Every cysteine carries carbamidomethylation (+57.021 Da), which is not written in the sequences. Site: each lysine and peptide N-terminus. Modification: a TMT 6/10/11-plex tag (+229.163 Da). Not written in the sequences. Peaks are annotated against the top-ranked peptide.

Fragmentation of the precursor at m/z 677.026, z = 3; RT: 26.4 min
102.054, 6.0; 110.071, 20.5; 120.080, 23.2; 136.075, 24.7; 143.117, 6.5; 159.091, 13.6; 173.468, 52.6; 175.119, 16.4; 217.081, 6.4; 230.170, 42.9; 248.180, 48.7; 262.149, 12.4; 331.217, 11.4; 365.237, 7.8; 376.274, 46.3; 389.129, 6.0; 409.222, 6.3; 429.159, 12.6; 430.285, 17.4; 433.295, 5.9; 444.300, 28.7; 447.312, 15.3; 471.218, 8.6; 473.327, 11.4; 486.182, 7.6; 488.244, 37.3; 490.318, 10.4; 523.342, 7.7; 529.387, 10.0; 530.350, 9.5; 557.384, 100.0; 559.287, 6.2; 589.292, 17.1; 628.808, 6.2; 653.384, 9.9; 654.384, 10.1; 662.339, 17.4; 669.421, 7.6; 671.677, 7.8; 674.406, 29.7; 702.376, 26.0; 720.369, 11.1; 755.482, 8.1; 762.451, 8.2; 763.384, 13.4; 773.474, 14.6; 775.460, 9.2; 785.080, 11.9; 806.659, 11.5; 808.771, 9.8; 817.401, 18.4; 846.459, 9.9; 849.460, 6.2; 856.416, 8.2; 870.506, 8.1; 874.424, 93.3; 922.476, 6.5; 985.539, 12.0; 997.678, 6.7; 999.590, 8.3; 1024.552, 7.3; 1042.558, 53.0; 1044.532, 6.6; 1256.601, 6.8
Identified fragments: 175.12 -> y1 +R, 262.15 -> y2 +S, 488.24 -> y4 +PE, 589.29 -> y5 +T, 702.38 -> y6 +L, 817.40 -> y7 +D, 874.42 -> y8 +G, 1044.53 -> y10 +GI, 331.22 -> b1 +T, 444.30 -> b2 +L, 557.38 -> b3 +I, 755.48 -> b5 +PT, 870.51 -> b6 +D, 985.54 -> b7 +D, 1042.56 -> b8 +G, 471.22 -> y4-NH3, 856.42 -> y8-H2O, 1024.55 -> b8-H2O, 529.39 -> a3, 217.08 -> internal TD, 389.13 -> internal TDDG, 429.16 -> internal PTDD, 486.18 -> internal PTDDG, 102.05 -> imm E, 230.17 -> cleaved tag
Ranking: {"TLIPTDDGIGDLTPESR": 0.99}
Theoretical neutral mass: 2028.0578 Da
Matched intensity: 50%
Protein match: N-acetylglucosamine-induced protein 1 (CTHT_0022680, G0S4G0)
Residues: 128-144

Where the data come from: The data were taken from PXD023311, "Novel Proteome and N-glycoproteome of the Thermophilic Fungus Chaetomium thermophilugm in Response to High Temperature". The sample was taken from Thermochaetoides thermophila. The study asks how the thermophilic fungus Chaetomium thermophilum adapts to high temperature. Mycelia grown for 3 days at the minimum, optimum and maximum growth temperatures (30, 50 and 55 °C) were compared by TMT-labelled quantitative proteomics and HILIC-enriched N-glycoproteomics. Conditions of this sample: strain: CGMCC 3.17990; material: mycelium; medium: CCM medium; time: 3 days growth; temperature: 30, 50 and 55 °C mixed in one TMT set; fraction: 6. The peptides result from digestion with trypsin. The fragmentation method was HCD, and the measurements were made on Q Exactive Plus.